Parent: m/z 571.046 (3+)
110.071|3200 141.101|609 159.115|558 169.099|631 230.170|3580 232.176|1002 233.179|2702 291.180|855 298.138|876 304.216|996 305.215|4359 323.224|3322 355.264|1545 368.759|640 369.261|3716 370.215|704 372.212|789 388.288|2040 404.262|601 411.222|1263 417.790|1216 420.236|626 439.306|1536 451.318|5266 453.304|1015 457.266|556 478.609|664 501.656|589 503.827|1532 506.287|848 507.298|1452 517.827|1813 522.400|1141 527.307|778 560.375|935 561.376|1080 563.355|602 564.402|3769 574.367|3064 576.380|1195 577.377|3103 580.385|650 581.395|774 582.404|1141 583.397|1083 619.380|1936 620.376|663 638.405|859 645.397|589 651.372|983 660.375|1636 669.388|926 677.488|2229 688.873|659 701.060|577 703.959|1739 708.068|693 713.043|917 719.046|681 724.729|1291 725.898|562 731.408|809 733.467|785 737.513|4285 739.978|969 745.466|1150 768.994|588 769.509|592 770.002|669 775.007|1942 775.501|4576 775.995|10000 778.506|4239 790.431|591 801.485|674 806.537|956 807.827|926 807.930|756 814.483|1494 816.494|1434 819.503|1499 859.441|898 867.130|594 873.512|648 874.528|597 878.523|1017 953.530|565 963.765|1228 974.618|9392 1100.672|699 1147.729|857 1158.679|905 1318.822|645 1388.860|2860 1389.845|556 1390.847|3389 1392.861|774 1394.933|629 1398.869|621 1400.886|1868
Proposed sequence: (+304.21)-K(+304.21)PAELLK(+304.21) (almost certain)
Modifications: a TMTpro tag on the N-terminus, a TMTpro tag on K1 and a TMTpro tag on K7
Formula: C61[13C]21H142N12[15N]6O19
Calculated monoisotopic mass: 1710.1225 Da
Matched intensity: 28%
Protein's organism: Homo sapiens
Termini: one end was not made by the enzyme
Order not shown by the fragments: none
Annotated peaks: y6 (974.618); y1 (451.318); intact tag (305.215); b1 (737.513); y2 (564.402); b1^2+ (369.261); b5^2+ (574.367); y3 (677.488); b4^2+ (517.827); internal PAEL (411.222); b2^2+ (417.790); b3^2+ (453.304); y4 (806.537); internal PAE (298.138); b5 (1147.729)

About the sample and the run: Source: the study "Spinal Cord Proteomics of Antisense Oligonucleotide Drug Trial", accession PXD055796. The sample was prepared from Homo sapiens. Recorded for this sample: run type: fraction series; material: spinal cord tissue; extract: high-pH reversed-phase peptide fraction; fraction: 24. Peptides were generated by digestion with trypsin. Peptides were fragmented with HCD and the spectra were recorded on Orbitrap Astral.